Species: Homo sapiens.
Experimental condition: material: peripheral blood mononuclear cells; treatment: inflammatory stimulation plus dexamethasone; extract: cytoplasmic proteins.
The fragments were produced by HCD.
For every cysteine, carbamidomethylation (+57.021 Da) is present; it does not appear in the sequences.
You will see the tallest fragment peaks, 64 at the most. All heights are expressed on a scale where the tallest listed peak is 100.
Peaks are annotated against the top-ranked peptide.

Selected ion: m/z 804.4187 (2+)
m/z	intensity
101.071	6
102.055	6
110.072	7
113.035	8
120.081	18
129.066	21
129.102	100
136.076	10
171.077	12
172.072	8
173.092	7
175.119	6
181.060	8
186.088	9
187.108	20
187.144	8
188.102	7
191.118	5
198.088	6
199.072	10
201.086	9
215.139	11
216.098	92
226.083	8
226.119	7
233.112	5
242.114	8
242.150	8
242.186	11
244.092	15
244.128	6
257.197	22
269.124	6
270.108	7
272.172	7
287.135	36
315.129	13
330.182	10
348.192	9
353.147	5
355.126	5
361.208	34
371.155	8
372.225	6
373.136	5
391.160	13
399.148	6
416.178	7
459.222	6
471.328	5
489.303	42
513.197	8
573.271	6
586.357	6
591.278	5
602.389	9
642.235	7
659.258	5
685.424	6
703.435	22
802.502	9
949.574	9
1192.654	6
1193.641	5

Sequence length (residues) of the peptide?
14 residues in total.

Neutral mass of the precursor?
1606.823 Da, from (m/z − 1.00728) × 2.

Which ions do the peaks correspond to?
102.06,immonium E
120.08,immonium F
173.09,int AE-CO
186.09,int NA
187.14,int TI-CO
188.10,a2+
198.09,b2-H2O+
199.07,b2-NH3+
201.09,int AE
215.14,int TI
216.10,b2+
226.08,int EN-H2O
233.11,y2+
242.19,int IK
244.09,int EN
244.13,int KD
257.20,int KK
269.12,b3-H2O+
270.11,b3-NH3+
287.14,b3+
315.13,int NAE
330.18,int FVT-H2O
348.19,int FVT
355.13,int ENE-H2O
361.21,y3+
372.23,int KKD
373.14,int ENE
391.16,int NEF
399.15,b4-NH3+
416.18,b4+
471.33,int TIKK
489.30,y4+
513.20,b5-NH3+
602.39,y5+
642.24,b6-NH3+
659.26,b6+
685.42,y6-H2O+
703.44,y6+
802.50,y7+
949.57,y8+
1192.65,y10+

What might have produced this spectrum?
- TNAENEFVTIKKDV (confidence 99%)

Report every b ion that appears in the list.
b2, b3, b4 and b6.

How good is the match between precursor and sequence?
Taking 804.4174 as the calculated m/z, the error equals +1.6 ppm.